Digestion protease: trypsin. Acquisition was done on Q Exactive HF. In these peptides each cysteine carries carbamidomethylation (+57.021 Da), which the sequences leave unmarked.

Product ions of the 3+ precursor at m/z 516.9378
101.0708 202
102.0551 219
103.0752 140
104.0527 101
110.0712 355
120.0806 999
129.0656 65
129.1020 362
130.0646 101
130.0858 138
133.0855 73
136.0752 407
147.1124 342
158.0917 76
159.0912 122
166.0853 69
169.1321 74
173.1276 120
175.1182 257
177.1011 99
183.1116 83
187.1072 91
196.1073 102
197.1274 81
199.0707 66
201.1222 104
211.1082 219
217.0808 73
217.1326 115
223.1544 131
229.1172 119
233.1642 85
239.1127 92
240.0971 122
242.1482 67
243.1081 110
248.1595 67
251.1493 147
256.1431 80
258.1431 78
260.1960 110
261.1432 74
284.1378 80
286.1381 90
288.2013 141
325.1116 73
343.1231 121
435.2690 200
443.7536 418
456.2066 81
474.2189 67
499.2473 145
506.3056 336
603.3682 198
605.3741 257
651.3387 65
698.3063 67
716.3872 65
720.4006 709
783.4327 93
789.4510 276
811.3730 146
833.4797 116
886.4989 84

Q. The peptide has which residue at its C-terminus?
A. The residue is arginine (R).

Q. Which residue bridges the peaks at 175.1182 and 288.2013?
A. Here the gap is 113.0831, a match for leucine or isoleucine (L/I) with its residue mass of 113.0841.

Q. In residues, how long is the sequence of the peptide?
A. Residue count: 14.

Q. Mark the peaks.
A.
* 101.0708 = immonium Q
* 102.0551 = a1
* 120.0806 = immonium F
* 158.0917 = y1-NH3
* 175.1182 = y1
* 199.0707 = b2-H2O
* 217.0808 = b2
* 258.1431 = internal SGL
* 286.1381 = internal DVA
* 288.2013 = y2
* 343.1231 = b4-H2O
* 435.2690 = y3
* 456.2066 = b5-H2O
* 474.2189 = b5
* 506.3056 = y4
* 605.3741 = y5
* 698.3063 = b7-H2O
* 720.4006 = y6
* 833.4797 = y7

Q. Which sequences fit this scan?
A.
1. ESSGLNQIDVAFLR (prob. 0.99)